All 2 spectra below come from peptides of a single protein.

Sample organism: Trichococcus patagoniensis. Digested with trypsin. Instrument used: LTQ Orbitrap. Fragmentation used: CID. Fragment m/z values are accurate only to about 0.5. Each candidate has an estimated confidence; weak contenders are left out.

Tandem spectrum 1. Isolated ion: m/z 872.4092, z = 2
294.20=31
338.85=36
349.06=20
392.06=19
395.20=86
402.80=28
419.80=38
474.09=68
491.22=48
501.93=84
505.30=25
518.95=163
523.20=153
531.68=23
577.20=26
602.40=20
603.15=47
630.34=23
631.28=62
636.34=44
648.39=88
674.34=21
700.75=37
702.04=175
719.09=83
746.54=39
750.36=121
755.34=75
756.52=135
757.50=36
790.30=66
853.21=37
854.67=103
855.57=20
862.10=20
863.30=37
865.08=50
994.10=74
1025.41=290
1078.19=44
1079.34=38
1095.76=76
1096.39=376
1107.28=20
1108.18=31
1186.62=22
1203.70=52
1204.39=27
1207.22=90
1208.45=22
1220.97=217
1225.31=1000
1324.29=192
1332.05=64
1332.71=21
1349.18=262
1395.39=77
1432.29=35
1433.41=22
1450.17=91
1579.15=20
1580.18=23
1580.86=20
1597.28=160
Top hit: YANAVEAC(cam)DNIQTFK
Reliability: very strong, 99%
Fragment assignments: 1225.31 -> y10 | 1096.39 -> y9 | 1025.41 -> y8 | 1349.18 -> b12 | 1324.29 -> y11 | 702.04 -> b7-NH3 | 518.95 -> b5 | 1597.28 -> b14 | 523.20 -> y4 | 750.36 -> y6 | 1450.17 -> b13 | 1207.22 -> y10-H2O | 395.20 -> y3 | 501.93 -> b5-NH3 | 719.09 -> b7 | 1395.39 -> y12 | 755.34 -> y13^2+ | 994.10 -> b9 | 865.08 -> y7 | 491.22 -> a5 | 1078.19 -> y9-H2O | 636.34 -> y5 | 419.80 -> b4 | 863.30 -> prec-H2O^2+ | 1432.29 -> b13-H2O | 1108.18 -> b10 | 294.20 -> y2 | 402.80 -> b4-NH3 | 1204.39 -> b11-NH3 | 349.06 -> b3 | 862.10 -> b8-NH3 | 392.06 -> a4

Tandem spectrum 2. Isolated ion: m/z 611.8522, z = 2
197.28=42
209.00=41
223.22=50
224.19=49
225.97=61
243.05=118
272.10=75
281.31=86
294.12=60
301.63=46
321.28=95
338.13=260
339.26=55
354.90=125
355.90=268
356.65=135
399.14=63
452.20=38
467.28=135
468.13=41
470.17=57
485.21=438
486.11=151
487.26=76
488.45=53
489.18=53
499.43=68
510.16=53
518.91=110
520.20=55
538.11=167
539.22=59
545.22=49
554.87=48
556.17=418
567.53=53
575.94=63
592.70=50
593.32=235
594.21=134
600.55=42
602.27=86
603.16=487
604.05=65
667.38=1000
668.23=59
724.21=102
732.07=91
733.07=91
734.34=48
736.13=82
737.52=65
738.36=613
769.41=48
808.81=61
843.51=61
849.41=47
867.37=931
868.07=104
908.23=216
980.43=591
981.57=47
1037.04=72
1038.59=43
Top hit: NKLEAPAPINR
Reliability: very strong, 99%
Fragment assignments: 667.38 -> y6 | 867.37 -> y8 | 738.36 -> y7 | 980.43 -> y9 | 603.16 -> prec-H2O^2+ | 485.21 -> b4 | 556.17 -> b5 | 338.13 -> b3-H2O | 538.11 -> b5-H2O | 486.11 -> b4 isotope | 467.28 -> b4-H2O | 243.05 -> b2 | 724.21 -> b7 | 272.10 -> y2-NH3 | 225.97 -> b2-NH3 | 668.23 -> y6 isotope | 554.87 -> y10^2+ | 849.41 -> y8-H2O | 981.57 -> y9 isotope

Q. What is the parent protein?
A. Glutamine synthetase (C8U37_111101, A0A2T5IJL2).

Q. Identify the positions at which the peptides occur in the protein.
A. YANAVEACDNIQTFK (201-215), NKLEAPAPINR (360-370).

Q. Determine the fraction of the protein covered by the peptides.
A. Residues covered: 26; residues in the protein: 444; coverage: 6%.